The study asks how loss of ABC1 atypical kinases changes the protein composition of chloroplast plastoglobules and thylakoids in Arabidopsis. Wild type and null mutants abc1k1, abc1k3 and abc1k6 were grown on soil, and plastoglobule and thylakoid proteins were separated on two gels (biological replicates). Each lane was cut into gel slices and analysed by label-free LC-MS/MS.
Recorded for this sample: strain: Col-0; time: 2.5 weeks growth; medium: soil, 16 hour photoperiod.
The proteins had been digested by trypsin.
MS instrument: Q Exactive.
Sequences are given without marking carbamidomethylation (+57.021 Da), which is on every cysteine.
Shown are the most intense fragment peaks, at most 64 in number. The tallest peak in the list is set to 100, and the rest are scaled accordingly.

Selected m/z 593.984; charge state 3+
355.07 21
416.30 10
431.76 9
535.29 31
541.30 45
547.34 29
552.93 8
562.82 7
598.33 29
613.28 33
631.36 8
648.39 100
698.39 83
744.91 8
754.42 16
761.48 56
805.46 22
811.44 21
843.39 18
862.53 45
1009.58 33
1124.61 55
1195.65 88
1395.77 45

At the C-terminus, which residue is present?
R = arginine.

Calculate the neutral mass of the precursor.
The calculation (m/z − 1.00728) × 3 returns 1778.930 Da.

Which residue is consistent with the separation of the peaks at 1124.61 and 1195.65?
Peak-to-peak difference 71.04; matches alanine (A), residue mass 71.04.

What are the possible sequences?
ASPETVADFTLTMLKR (prob. 0.99)

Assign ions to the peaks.
416.30 -> y(3) +LKR; 547.34 -> y(4) +M; 648.39 -> y(5) +T; 761.48 -> y(6) +L; 862.53 -> y(7) +T; 431.76 -> y(7)++; 1009.58 -> y(8) +F; 1124.61 -> y(9) +D; 562.82 -> y(9)++; 1195.65 -> y(10) +A; 598.33 -> y(10)++; 1395.77 -> y(12) +TV; 698.39 -> y(12)++; 811.44 -> y(14)++ +PE; 541.30 -> y(14)+++; 631.36 -> y(5)-NH3; 613.28 -> internal PETVAD